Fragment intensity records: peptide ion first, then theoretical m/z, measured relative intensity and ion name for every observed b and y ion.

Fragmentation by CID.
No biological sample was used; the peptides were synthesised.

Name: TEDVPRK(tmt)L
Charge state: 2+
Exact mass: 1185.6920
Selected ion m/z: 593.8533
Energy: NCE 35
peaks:
421.295:100 = y5 2+;
478.808:40 = y6 2+;
371.760:18 = y4 2+;
346.124:9 = b3;
528.306:8 = b7 2+;
489.360:5 = y2;
742.514:4 = y4;
543.329:3 = y7 2+;
231.098:2 = b2;
445.193:2 = b4;
698.347:2 = b6;
956.609:1 = y6
//

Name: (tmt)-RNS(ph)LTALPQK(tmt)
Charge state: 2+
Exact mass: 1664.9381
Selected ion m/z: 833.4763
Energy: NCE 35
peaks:
785.508:100 = y5;
601.387:18 = y3;
1065.566:11 = b7;
714.471:5 = y4;
376.276:3 = y1;
645.842:3 = b9 2+;
886.556:3 = y6;
999.640:3 = y7;
952.481:2 = b6;
386.271:1 = b1;
583.823:1 = y8 2+;
1290.677:1 = b9
//

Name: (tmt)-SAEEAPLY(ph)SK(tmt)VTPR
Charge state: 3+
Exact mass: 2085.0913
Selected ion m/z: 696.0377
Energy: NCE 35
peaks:
646.325:100 = b4;
720.894:87 = y10 2+;
857.447:75 = b11 2+;
717.362:72 = b5;
685.376:47 = y9 2+;
916.578:41 = y6;
272.172:39 = y2;
956.497:37 = b13 2+;
517.282:33 = b3;
807.913:32 = b10 2+;
885.455:31 = y13 2+;
907.971:25 = b12 2+;
373.219:23 = y3;
388.239:11 = b2;
458.793:11 = y6 2+;
472.288:11 = y4;
927.498:10 = b7;
317.202:9 = b1;
636.849:8 = y8 2+;
785.416:7 = y11 2+;
849.937:7 = y12 2+;
580.307:6 = y7 2+;
415.276:5 = y5 2+;
1159.607:4 = y7;
1170.528:4 = b8;
1369.744:4 = y9;
814.414:3 = b6;
829.546:3 = y5;
1272.691:1 = y8;
1440.781:1 = y10
//

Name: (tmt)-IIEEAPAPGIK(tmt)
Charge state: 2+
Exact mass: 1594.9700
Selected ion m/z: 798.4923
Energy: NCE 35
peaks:
643.434:100 = y4;
811.524:73 = y6;
785.461:72 = b5;
714.471:70 = y5;
882.561:37 = y7;
953.551:36 = b7;
585.381:27 = b3;
1253.730:22 = y10;
343.254:21 = b1;
376.276:21 = y1;
1140.646:16 = y9;
456.338:15 = b2;
1011.604:14 = y8;
1220.709:10 = b10;
489.360:5 = y2;
546.381:4 = y3;
1107.625:4 = b9
//

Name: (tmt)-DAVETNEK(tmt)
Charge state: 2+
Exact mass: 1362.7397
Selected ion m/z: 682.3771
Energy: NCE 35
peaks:
644.345:100 = b4;
720.409:95 = y4;
515.303:84 = b3;
849.452:82 = y5;
345.197:75 = b1;
376.276:68 = y1;
416.234:57 = b2;
1019.557:56 = y7;
948.520:53 = y6;
619.361:45 = y3;
988.478:44 = b7;
859.436:32 = b6;
505.318:30 = y2;
745.393:21 = b5;
510.282:13 = y7 2+;
474.764:4 = y6 2+;
425.229:2 = y5 2+
//